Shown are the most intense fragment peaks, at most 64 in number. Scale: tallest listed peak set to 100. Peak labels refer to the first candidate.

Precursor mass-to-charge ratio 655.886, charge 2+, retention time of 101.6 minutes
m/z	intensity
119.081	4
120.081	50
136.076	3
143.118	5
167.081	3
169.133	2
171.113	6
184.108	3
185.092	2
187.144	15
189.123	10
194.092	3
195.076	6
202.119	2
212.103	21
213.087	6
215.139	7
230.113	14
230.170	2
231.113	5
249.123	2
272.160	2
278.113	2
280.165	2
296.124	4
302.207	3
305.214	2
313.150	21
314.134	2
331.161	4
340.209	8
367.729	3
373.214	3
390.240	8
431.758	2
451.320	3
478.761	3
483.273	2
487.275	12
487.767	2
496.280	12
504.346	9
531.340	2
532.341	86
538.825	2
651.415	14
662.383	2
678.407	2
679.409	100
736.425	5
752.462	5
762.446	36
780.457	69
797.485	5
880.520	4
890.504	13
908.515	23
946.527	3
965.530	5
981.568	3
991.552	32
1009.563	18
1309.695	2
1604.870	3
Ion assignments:
189.123 → y2 +GL
302.207 → y3 +L
532.341 → b2 +(+304.21)-NL
679.409 → b3 +F
780.457 → b4 +T
908.515 → b5 +Q
1009.563 → b6 +T
171.113 → y2-18
662.383 → b3-17
762.446 → b4-18
890.504 → b5-18
991.552 → b6-18
504.346 → a2
651.415 → a3
752.462 → a4
880.520 → a5
981.568 → a6
187.144 → int. TL-28
202.119 → int. TQ-28
212.103 → int. TQ-18
215.139 → int. TL
230.113 → int. TQ
231.113 → int. FT-18
249.123 → int. FT
272.160 → int. TLG
313.150 → int. TQT-18
331.161 → int. TQT
120.081 → imm. F
305.214 → cleaved tag
Candidate: (+304.21)-NLFTQTLGL (firm, 99%)
Chemical formula: C54[13C]7H100N12[15N]2O17
Share of listed intensity explained: 81%
Cleavages seen: 6 of 8
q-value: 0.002
From protein: NAD-dependent protein deacetylase sirtuin-2 (Sirt2, Q5RJQ4)
Cleavage: one end was not made by the enzyme
Stretches of unproven order: N1-L2, G8-L9

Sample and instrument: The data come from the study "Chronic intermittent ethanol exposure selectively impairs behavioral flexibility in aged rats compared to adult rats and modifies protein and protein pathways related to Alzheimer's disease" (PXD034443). Source species: Rattus norvegicus. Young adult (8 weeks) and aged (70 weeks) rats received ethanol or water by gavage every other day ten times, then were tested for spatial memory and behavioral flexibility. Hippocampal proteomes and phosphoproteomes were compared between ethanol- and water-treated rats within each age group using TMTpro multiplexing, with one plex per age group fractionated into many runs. Hippocampus homogenized in 8 M urea/HEPES by sonication, reduced with TCEP, alkylated with iodoacetamide, trypsin digested; TMTpro labelled, fractionated, phosphopeptides enriched for phospho runs; analysed on Q Exactive HF. Sample details: material: hippocampus; time: aged (70 weeks old at start); tmt mix: ethanol gavage and water gavage rats; fraction: 18. The peptides result from digestion with trypsin. Note that the instrument was Q Exactive HF.